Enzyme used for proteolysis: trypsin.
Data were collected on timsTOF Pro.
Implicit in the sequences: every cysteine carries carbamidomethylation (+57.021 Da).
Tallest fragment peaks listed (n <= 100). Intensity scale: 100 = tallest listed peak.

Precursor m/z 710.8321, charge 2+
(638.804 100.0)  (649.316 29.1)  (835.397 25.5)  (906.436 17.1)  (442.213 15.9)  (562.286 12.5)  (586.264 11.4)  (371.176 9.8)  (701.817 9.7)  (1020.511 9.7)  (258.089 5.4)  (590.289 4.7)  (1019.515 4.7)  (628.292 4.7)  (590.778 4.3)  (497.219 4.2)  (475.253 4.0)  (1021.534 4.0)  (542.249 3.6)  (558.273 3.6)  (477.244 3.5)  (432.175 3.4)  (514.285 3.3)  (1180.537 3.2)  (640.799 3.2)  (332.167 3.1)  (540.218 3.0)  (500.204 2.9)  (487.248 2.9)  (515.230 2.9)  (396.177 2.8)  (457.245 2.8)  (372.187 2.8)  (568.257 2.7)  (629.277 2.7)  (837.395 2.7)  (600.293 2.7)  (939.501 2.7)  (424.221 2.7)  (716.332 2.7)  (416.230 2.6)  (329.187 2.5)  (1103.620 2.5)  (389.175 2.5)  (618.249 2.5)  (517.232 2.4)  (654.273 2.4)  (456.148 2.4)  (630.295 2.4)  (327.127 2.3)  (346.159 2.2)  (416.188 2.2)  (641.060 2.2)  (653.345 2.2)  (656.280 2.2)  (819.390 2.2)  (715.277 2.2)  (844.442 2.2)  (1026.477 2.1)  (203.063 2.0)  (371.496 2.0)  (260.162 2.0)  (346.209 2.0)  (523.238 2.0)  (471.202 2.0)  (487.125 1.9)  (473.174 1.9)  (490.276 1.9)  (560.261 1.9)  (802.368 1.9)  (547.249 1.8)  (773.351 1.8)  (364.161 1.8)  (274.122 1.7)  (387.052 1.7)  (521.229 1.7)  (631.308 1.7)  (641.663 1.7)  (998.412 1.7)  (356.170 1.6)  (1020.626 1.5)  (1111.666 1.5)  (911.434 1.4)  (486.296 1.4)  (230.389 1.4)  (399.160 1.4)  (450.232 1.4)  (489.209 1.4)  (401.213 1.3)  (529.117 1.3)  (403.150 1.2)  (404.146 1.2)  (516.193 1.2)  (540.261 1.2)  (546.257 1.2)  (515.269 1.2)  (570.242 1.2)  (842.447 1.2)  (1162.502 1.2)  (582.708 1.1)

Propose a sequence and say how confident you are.
GSPCLAWSSEQAK
Confidence: 99%
Also possible: nothing close

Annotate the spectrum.
258.089 (internal PC) | 274.122 (internal CL) | 329.187 (y3-NH3) | 346.209 (y3) | 371.176 (internal PCL) | 432.175 (internal SSEQ) | 442.213 (internal PCLA) | 457.245 (y4-H2O) | 475.253 (y4) | 497.219 (b5-H2O) | 515.230 (b5) | 558.273 (a6) | 562.286 (y5) | 568.257 (b6-H2O) | 586.264 (b6) | 628.292 (internal PCLAW) | 630.295 (y11-NH3^2) | 631.308 (y6-H2O) | 638.804 (y11^2) | 649.316 (y6) | 835.397 (y7) | 906.436 (y8) | 1019.515 (y9)